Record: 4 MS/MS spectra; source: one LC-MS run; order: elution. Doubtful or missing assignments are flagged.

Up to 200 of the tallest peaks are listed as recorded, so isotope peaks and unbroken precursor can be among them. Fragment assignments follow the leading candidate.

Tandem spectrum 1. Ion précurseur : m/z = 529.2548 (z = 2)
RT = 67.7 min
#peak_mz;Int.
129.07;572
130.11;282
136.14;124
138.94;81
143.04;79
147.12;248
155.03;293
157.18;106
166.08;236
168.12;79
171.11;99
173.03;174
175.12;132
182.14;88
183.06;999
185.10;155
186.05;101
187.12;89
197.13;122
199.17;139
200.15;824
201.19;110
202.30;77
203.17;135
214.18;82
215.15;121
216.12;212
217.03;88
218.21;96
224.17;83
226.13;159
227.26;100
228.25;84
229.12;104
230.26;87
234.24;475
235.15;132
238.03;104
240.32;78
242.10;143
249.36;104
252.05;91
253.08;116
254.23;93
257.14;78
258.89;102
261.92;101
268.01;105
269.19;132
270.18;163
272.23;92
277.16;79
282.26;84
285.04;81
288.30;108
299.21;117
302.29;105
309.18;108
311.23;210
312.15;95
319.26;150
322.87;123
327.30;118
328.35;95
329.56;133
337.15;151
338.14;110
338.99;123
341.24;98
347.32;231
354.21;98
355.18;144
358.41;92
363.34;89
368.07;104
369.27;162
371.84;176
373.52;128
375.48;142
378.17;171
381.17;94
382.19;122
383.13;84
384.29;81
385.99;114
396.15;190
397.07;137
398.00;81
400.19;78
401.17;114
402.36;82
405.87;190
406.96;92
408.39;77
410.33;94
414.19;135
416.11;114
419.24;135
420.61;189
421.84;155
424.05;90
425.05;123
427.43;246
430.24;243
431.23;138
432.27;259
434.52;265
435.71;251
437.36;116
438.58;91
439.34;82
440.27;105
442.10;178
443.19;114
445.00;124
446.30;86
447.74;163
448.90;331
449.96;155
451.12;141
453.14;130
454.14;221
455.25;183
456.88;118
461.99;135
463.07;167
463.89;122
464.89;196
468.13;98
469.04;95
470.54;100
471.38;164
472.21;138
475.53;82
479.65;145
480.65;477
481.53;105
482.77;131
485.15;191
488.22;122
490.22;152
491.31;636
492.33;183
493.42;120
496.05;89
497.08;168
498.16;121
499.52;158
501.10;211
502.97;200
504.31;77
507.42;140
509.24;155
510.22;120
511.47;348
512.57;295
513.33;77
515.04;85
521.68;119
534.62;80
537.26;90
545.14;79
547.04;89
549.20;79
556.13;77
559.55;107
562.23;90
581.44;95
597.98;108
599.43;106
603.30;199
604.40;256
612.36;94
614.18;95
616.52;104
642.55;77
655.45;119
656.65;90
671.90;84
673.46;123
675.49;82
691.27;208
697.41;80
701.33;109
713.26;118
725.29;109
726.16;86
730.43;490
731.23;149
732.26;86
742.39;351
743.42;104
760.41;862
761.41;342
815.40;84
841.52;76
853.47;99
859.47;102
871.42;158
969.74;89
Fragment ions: 129.07 y(1)-H2O, 147.12 y(1), 182.14 b(2)-H2O, 183.06 b(2)-NH3, 200.15 b(2), 234.24 y(2), 269.19 b(3)-H3PO4, 347.32 y(3), 454.14 b(4), 480.65 precursor-H3PO4++, 491.31 y(5), 492.33 y(5) iso1, 549.20 b(5)-H2O, 604.40 y(6), 760.41 y(8)-H3PO4, 761.41 y(8)-H3PO4 iso1, 841.52 y(8)-NH3
Plausible peptides:
  AQS(+79.97)SLGSISK: 65%
  AQSS(+79.97)LGSISK: 35%
The site of the modification is ambiguous.

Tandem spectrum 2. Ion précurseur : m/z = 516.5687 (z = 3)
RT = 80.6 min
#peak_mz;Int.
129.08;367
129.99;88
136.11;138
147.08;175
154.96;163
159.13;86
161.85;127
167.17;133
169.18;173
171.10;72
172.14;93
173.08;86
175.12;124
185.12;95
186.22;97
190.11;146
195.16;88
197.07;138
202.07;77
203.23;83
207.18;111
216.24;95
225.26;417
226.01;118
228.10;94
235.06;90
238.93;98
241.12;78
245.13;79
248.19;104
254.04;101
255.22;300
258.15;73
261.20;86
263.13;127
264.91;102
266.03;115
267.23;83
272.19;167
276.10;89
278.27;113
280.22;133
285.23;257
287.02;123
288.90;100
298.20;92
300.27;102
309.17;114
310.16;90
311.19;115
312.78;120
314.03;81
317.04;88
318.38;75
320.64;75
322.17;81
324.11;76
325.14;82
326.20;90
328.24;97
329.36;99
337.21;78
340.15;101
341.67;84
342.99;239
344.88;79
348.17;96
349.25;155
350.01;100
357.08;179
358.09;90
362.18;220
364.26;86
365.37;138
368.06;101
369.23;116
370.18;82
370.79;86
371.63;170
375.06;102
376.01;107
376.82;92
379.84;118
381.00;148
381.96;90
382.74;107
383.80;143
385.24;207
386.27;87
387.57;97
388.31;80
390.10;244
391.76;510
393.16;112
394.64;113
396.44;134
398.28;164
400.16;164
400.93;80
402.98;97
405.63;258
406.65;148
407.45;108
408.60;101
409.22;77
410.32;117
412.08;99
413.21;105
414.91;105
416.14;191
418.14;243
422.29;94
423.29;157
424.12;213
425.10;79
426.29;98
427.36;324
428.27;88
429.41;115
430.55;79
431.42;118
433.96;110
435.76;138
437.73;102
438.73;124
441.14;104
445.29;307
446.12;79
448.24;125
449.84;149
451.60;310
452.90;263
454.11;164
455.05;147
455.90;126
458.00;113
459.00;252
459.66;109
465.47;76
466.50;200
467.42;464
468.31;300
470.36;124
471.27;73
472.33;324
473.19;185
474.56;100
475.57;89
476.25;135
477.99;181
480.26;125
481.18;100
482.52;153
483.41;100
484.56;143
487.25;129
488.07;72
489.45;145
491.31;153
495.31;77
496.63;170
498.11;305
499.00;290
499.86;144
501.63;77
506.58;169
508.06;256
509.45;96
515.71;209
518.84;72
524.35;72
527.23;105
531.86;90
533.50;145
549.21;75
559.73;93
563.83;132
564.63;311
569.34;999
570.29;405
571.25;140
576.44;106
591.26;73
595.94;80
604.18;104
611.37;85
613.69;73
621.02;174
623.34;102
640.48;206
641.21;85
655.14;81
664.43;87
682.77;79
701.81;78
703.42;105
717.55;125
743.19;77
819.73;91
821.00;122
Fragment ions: 175.12 y(1), 225.26 b(2), 272.19 y(2), 320.64 y(6)++, 337.21 b(6)-H3PO4++, 385.24 y(3), 472.33 y(4), 569.34 y(5), 570.29 y(5) iso1, 604.18 b(5), 640.48 y(6)
Plausible peptides:
  SHS(+79.97)LVS(+79.97)HAPSIPR: 60%
  S(+79.97)HSLVS(+79.97)HAPSIPR: 35%
The site of the modification is ambiguous.

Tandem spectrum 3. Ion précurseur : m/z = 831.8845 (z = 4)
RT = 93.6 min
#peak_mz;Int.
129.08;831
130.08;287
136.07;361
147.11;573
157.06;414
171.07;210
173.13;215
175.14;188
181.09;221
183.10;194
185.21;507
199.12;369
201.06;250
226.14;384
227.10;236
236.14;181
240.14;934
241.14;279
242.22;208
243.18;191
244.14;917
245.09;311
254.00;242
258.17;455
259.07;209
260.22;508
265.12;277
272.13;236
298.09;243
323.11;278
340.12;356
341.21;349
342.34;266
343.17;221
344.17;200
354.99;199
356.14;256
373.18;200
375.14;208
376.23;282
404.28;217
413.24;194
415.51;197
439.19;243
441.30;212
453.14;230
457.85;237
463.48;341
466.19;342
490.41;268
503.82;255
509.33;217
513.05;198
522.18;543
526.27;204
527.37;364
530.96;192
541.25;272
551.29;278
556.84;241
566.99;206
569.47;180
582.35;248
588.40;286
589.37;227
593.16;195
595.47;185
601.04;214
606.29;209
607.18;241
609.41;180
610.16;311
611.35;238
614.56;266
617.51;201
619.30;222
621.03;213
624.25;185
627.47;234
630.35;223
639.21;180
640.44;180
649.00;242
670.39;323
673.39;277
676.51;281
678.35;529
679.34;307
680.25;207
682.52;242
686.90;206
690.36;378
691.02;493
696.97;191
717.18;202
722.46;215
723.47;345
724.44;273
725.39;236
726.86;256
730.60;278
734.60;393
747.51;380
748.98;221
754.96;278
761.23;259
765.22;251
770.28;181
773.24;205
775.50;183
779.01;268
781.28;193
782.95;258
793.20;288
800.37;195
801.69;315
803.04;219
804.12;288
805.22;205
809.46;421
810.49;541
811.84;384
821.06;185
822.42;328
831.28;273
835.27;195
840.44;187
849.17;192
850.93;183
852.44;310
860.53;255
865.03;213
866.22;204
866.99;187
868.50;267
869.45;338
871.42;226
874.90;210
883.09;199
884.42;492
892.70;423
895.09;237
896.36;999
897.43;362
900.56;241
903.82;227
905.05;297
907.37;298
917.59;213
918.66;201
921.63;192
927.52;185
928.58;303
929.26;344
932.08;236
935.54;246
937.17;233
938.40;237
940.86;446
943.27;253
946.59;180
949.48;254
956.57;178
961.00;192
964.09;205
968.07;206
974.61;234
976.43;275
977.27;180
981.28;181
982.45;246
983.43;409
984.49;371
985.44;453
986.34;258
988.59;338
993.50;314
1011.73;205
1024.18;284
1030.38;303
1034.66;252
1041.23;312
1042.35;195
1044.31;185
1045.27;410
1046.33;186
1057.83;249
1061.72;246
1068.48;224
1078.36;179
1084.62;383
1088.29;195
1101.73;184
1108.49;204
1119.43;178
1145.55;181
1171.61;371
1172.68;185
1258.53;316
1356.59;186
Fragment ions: 129.08 y(1)-H2O, 147.11 y(1), 258.17 b(2), 260.22 y(2), 375.14 y(3), 439.19 b(3), 522.18 y(4), 722.46 y(6) or b(6), 809.46 y(7), 840.44 b(8)-H3PO4, 892.70 b(15)++, 896.36 y(8), 897.43 y(8) iso1, 938.40 b(8), 983.43 y(9), 985.44 b(17)++, 1084.62 y(10), 1171.61 y(11), 1172.68 y(11) iso1
Plausible peptides:
  EKT(+79.97)PSVSETKTEEEENAPSSTSSSSIFDIK: 65%
  EKTPS(+79.97)VSETKTEEEENAPSSTSSSSIFDIK: 20%
  EKTPSVS(+79.97)ETKTEEEENAPSSTSSSSIFDIK: 15%
The site of the modification is ambiguous.

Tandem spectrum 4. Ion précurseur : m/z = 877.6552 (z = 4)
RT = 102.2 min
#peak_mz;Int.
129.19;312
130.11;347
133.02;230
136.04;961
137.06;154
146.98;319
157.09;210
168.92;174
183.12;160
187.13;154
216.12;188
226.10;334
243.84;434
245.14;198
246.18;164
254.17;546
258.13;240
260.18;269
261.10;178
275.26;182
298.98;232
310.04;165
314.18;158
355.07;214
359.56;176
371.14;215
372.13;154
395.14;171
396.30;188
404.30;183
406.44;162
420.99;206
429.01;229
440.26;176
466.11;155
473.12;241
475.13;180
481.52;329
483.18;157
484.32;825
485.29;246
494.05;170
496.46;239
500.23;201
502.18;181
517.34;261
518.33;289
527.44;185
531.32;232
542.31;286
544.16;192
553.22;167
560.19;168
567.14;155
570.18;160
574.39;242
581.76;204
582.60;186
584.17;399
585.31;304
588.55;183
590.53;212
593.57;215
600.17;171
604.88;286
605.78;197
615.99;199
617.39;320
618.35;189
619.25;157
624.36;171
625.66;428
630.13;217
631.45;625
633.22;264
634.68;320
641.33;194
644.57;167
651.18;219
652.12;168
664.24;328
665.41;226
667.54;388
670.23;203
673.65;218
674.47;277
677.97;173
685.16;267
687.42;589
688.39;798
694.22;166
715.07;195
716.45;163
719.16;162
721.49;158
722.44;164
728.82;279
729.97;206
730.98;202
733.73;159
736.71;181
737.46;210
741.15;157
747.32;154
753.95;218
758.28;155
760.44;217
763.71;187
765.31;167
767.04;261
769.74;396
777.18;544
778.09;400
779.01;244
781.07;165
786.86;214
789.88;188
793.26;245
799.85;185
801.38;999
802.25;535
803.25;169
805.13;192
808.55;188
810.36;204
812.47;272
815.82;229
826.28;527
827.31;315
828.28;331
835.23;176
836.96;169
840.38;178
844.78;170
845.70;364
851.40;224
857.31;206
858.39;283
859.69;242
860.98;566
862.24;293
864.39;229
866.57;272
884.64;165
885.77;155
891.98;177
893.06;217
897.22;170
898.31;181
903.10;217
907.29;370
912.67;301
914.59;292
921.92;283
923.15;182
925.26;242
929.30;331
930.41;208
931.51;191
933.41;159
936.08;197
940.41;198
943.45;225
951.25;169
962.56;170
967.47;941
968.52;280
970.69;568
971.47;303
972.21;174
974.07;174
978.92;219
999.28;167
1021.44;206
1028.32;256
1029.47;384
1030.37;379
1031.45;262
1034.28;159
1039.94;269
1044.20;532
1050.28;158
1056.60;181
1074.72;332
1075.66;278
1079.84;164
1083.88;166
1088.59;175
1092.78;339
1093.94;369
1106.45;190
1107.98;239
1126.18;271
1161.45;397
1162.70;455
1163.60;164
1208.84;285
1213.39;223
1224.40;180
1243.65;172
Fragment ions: 129.19 a(1), 136.04 Imm-Y, 146.98 y(1), 226.10 a(2), 254.17 b(2), 260.18 y(2), 484.32 b(9)-H3PO4++, 517.34 y(4), 584.17 b(5), 631.45 b(11)++, 641.33 b(6), 687.42 y(6), 801.38 y(7), 802.25 y(7) iso1, 826.28 b(14)++, 914.59 y(8), 929.30 y(15)++, 967.47 b(9)-H3PO4, 968.52 b(9)-H3PO4 iso1, 1074.72 y(9), 1075.66 y(9) iso1, 1092.78 b(18)++, 1161.45 y(10)
Plausible peptides:
  RPSQDGRST(+79.97)PVLYNC(+57.02)ENEYSC(+57.02)INGIQELK: 50%
  RPS(+79.97)QDGRSTPVLYNC(+57.02)ENEYSC(+57.02)INGIQELK: 25%
  RPSQDGRS(+79.97)TPVLYNC(+57.02)ENEYSC(+57.02)INGIQELK: 20%
The site of the modification is ambiguous.

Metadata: Taxonomy: Saccharomyces cerevisiae. The digesting enzyme was trypsin. Which instrument? Orbitrap Fusion Lumos. Fragment masses are of low resolution, good to about 0.5 m/z.